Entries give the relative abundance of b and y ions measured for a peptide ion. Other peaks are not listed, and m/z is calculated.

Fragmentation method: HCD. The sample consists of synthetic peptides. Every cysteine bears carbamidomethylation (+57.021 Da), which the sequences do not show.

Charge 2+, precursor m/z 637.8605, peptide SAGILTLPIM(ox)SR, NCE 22
159.08 = 2 = b2
175.12 = 1 = y1
216.10 = 12 = b3
262.15 = 2 = y2
329.18 = 38 = b4
366.71 = 1 = y6++
409.19 = 1 = y3
417.23 = 1 = y7++
442.27 = 25 = b5
473.77 = 5 = y8++
522.27 = 1 = y4
530.32 = 1 = y9++
543.31 = 13 = b6
558.83 = 3 = y10++
594.34 = 1 = y11++
619.32 = 100 = y5
656.40 = 15 = b7
732.41 = 28 = y6
753.45 = 1 = b8
833.45 = 61 = y7
866.53 = 1 = b9
946.54 = 57 = y8
1013.57 = 1 = b10
1059.62 = 1 = y9
1100.60 = 1 = b11
1116.64 = 2 = y10

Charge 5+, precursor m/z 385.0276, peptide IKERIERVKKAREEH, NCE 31
156.08 = 100 = y1
242.19 = 1 = b2
264.17 = 1 = b4++
285.12 = 9 = y2
309.19 = 1 = b7+++
321.15 = 3 = y5++
332.86 = 2 = y8+++
384.89 = 26 = y9+++
385.23 = 96 = b6++
414.16 = 4 = y3
427.91 = 5 = y10+++
449.25 = 85 = y7++
465.60 = 14 = y11+++
498.78 = 13 = y8++
517.63 = 13 = y12+++
560.65 = 11 = y13+++
641.30 = 5 = y5
697.90 = 2 = y11++
769.40 = 4 = y6

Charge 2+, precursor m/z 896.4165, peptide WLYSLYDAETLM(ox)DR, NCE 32
175.12 = 26 = y1
290.15 = 7 = y2
300.17 = 100 = b2
437.18 = 9 = y3
463.23 = 17 = b3
550.27 = 20 = y4
550.27 = 20 = b4
651.31 = 23 = y5
663.35 = 4 = b5
665.30 = 2 = y11++
780.36 = 18 = y6
826.41 = 3 = b6
851.39 = 38 = y7
941.44 = 1 = b7
966.42 = 49 = y8
1129.48 = 76 = y9
1242.57 = 20 = y10
1242.57 = 20 = b10
1329.60 = 45 = y11
1492.66 = 44 = y12
1605.75 = 5 = y13

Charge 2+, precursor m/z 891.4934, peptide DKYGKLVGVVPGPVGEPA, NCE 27
187.11 = 100 = y2
244.13 = 4 = b2
316.15 = 2 = y3
373.17 = 1 = y4
407.19 = 3 = b3
464.21 = 2 = b4
530.31 = 2 = b10++
569.29 = 8 = y6
578.84 = 1 = b11++
592.31 = 7 = b5
607.35 = 3 = b12++
626.31 = 4 = y7
655.88 = 5 = b13++
705.39 = 14 = b6
705.41 = 14 = b14++
723.37 = 92 = y8
733.92 = 5 = b15++
798.44 = 43 = b16++
804.46 = 22 = b7
822.44 = 28 = y9
833.98 = 3 = y17++
846.97 = 4 = b17++
861.48 = 5 = b8
960.55 = 36 = b9
978.53 = 5 = y11
1059.62 = 88 = b10
1156.67 = 2 = b11
1213.69 = 6 = b12
1409.82 = 3 = b14
1466.84 = 1 = b15
1595.88 = 2 = b16

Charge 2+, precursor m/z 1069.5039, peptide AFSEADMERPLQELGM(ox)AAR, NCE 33
175.12 = 51 = y1
219.11 = 6 = b2
246.16 = 7 = y2
306.14 = 7 = b3
317.19 = 20 = y3
629.34 = 38 = y11++
634.33 = 19 = y6
752.84 = 6 = b13++
759.38 = 100 = y13++
852.41 = 28 = y15++
1101.57 = 25 = y10
1504.67 = 27 = b13

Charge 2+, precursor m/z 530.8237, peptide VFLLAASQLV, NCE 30
118.09 = 58 = y1
231.17 = 70 = y2
247.14 = 100 = b2
360.23 = 58 = b3
473.31 = 24 = b4
544.35 = 25 = b5
615.39 = 33 = b6
702.42 = 25 = b7

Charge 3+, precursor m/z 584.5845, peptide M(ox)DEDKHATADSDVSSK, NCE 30
147.11 = 27 = y1
234.14 = 29 = y2
263.07 = 26 = b2
321.18 = 37 = y3
386.65 = 37 = b6++
420.25 = 78 = y4
422.17 = 47 = b7++
472.69 = 26 = b8++
507.14 = 19 = b4
508.21 = 20 = b9++
535.27 = 21 = y5
559.26 = 29 = y11++
565.72 = 27 = b10++
622.30 = 47 = y6
623.31 = 47 = y12++
635.23 = 16 = b5
666.75 = 52 = b12++
680.82 = 25 = y13++
716.29 = 16 = b13++
737.33 = 84 = y7
745.34 = 50 = y14++
802.86 = 67 = y15++
808.37 = 100 = y8
843.33 = 13 = b7
909.42 = 89 = y9
980.45 = 40 = y10

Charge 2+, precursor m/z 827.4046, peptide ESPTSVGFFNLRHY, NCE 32
182.08 = 1 = y1
217.08 = 3 = b2
319.14 = 12 = y2
415.18 = 2 = b4
475.24 = 10 = y3
498.76 = 1 = y7++
502.21 = 3 = b5
527.27 = 5 = y8++
576.80 = 4 = y9++
588.33 = 6 = y4
601.28 = 2 = b6
620.32 = 8 = y10++
658.30 = 1 = b7
668.34 = 1 = b12++
670.84 = 5 = y11++
702.37 = 14 = y5
719.37 = 37 = y12++
736.87 = 2 = b13++
762.88 = 6 = y13++
805.37 = 1 = b8
849.44 = 25 = y6
996.51 = 17 = y7
1053.53 = 100 = y8
1152.59 = 24 = y9
1239.63 = 24 = y10
1335.67 = 2 = b12
1340.67 = 10 = y11
1437.73 = 5 = y12

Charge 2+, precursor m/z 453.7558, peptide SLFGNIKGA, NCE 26
147.08 = 4 = y2
201.12 = 42 = b2
251.65 = 1 = y5++
275.17 = 19 = y3
348.19 = 3 = b3
353.70 = 26 = y7++
388.26 = 5 = y4
410.24 = 2 = y8++
502.30 = 8 = y5
519.26 = 1 = b5
559.32 = 43 = y6
632.34 = 1 = b6
706.39 = 100 = y7
817.46 = 1 = b8
819.47 = 1 = y8

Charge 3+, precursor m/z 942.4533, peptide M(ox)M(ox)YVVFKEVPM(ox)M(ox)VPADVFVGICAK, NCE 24
295.08 = 19 = b2
378.18 = 6 = y3
458.14 = 12 = b3
548.29 = 8 = y5
557.21 = 20 = b4
588.81 = 16 = y11++
638.34 = 3 = y12++
647.35 = 7 = y6
656.28 = 12 = b5
775.84 = 22 = b12++
785.38 = 3 = y14++
794.42 = 10 = y7
803.35 = 5 = b6
825.38 = 31 = b13++
833.90 = 62 = y15++
883.44 = 3 = y16++
893.49 = 9 = y8
909.42 = 4 = b15++
931.44 = 5 = b7
1008.52 = 6 = y9
1016.47 = 3 = b17++
1060.48 = 4 = b8
1085.54 = 15 = y19++
1135.08 = 9 = y20++
1159.55 = 39 = b9
1176.61 = 100 = y11
1184.61 = 12 = y21++
1266.14 = 14 = y22++
1275.68 = 8 = y12
1339.66 = 5 = y23++
1422.71 = 3 = y13
1666.80 = 6 = y15